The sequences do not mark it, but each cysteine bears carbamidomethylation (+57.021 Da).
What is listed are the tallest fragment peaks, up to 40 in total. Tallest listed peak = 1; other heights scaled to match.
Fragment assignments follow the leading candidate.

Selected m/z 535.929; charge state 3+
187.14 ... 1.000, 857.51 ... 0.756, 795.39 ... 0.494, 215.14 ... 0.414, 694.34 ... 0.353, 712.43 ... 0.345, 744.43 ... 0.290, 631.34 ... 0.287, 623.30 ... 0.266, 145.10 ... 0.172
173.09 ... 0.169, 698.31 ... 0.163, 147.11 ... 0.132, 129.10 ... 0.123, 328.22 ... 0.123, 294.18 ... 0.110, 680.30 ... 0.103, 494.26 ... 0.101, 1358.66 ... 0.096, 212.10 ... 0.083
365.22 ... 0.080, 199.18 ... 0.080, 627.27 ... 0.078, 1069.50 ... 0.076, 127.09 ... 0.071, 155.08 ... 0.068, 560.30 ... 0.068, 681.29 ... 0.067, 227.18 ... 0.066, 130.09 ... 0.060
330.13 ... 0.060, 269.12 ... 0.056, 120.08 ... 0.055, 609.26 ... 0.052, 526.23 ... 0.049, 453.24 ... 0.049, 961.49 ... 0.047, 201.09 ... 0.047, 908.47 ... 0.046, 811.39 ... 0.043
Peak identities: y(1) +K 147.11, y(2) +F 294.18, y(3) +A 365.22, y(4) +E 494.26, y(5) +E 623.30, y(6) +A 694.34, y(7) +T 795.39, y(8) +L 908.47, b(2) +AT 173.09, b(7) 627.27, b(8) +A 698.31, b(9) +L 811.39, y(1)-H2O 129.10, y(1)-NH3 130.09, y(9)-H2O 961.49, y(13)-H2O 1358.66, b(2)-H2O 155.08, b(3)-H2O 212.10, b(7)-H2O 609.26, b(8)-H2O 680.30, a(2) 145.10, int LT-CO 187.14, int EA 201.09, int LT 215.14, int GPN 269.12, int AEE 330.13, imm(F) 120.08
Best candidate: ATGPNGEALTAEEAFK (confident)
Modifications: none
Formula: C69H108N18O26
Calculated monoisotopic mass: 1604.7682 Da
Intensity explained: 66%
Bond coverage: 10 of 15
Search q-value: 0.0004
From protein: Phenylalanine ammonia-lyase 1 (PAL1, P35510)
Position in protein: 233-248
Species: Arabidopsis thaliana
Observed mass: 1604.765 Da

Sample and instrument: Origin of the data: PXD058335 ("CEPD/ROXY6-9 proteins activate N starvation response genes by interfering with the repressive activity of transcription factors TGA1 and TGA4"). Organism(s): Arabidopsis thaliana. Conditions of this sample: strain: Col-0; material: root; treatment: biotin 150 µM, 1 h; extract: streptavidin pull-down of biotinylated proteins. Protease used: trypsin. Data were collected on Q Exactive HF. Multiply charged fragments may be listed at their singly charged m/z, since the data were charge-deconvoluted.